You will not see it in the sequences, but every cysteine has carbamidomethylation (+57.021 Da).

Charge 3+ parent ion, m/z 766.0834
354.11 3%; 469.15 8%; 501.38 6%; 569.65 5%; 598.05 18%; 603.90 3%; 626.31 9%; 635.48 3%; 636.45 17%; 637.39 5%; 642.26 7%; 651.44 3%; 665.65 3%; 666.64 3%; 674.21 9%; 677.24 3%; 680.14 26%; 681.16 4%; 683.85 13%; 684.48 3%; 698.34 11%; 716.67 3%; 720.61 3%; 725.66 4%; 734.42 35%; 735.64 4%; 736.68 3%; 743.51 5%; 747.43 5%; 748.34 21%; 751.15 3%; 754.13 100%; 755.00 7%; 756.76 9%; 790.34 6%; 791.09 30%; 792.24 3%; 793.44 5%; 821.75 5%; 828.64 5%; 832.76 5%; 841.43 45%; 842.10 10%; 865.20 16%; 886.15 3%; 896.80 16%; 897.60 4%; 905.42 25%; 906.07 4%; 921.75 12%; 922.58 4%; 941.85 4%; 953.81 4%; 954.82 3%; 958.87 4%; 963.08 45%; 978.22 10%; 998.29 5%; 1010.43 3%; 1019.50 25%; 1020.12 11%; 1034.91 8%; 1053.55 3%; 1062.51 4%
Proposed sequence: EELDQTLTDLHK[Label:13C(6)15N(2)]ENLLLQK[Label:13C(6)15N(2)] - 0.99
Modifications: a heavy SILAC label on K12 and a heavy SILAC label on K19; Chemical formula: C87[13C]12H166N22[15N]4O35; Cleavages seen: 8 of 18; Precursor neutral mass: 2295.228 Da
Peak identities:
y10++	626.31
y11++	683.85
y12++	734.42
y13++	791.09
y14++	841.43
y15++	905.42
y16++	963.08
y17++	1019.50
y17+++	680.14
b4-H2O	469.15
b6-H2O	698.34

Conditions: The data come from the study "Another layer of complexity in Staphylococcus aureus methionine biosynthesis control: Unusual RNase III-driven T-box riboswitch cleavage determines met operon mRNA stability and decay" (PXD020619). Sample species: Staphylococcus aureus subsp. aureus str. Newman. Proteins were proteolysed with trypsin. Fragmentation: CID. Fragment m/z values are accurate only to about 0.5.